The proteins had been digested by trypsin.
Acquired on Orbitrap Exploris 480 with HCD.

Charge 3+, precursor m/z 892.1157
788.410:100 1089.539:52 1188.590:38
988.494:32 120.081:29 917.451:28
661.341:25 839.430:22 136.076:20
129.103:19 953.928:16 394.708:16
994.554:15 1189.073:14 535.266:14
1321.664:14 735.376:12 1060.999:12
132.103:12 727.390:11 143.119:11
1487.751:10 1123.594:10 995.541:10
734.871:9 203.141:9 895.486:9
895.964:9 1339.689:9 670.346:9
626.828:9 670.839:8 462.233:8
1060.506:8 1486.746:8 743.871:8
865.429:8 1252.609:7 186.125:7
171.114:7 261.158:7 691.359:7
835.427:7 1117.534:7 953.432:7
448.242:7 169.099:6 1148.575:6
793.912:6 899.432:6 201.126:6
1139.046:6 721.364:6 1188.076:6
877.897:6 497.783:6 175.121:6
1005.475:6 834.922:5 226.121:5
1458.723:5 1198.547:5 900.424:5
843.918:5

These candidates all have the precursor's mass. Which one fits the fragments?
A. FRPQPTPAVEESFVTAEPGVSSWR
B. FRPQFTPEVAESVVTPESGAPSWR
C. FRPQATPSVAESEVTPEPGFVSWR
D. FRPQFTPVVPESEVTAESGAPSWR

A, that is, FRPQPTPAVEESFVTAEPGVSSWR. A count of matched b and y ions gives 21 for A, 1 for B, 1 for C and 1 for D.

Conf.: 99%
Labelled peaks: [(120.081, "imm(F)"), (143.119, "int(AV-CO)"), (169.099, "int(PA)"), (171.114, "int(AV)"), (175.121, "y1"), (201.126, "int(VT)"), (226.121, "int(PQ)"), (394.708, "y7 2+"), (448.242, "b8 2+"), (497.783, "b9 2+"), (535.266, "y4"), (626.828, "b11 2+"), (661.341, "b12-H2O 2+"), (670.346, "b12 2+"), (691.359, "y6"), (727.390, "b6"), (734.871, "b13-H2O 2+"), (735.376, "b13-H2O 2+ iso1"), (743.871, "b13 2+"), (788.410, "y7"), (834.922, "b15-H2O 2+"), (835.427, "b15-NH3 2+"), (843.918, "b15 2+"), (895.486, "b8"), (899.432, "y8-H2O"), (900.424, "y8-NH3"), (917.451, "y8"), (988.494, "y9"), (994.554, "b9"), (1089.539, "y10"), (1123.594, "b10"), (1148.575, "b22-H2O 2+"), (1188.590, "y11"), (1321.664, "b12-H2O"), (1339.689, "b12"), (1486.746, "b13"), (1487.751, "b13 iso1")]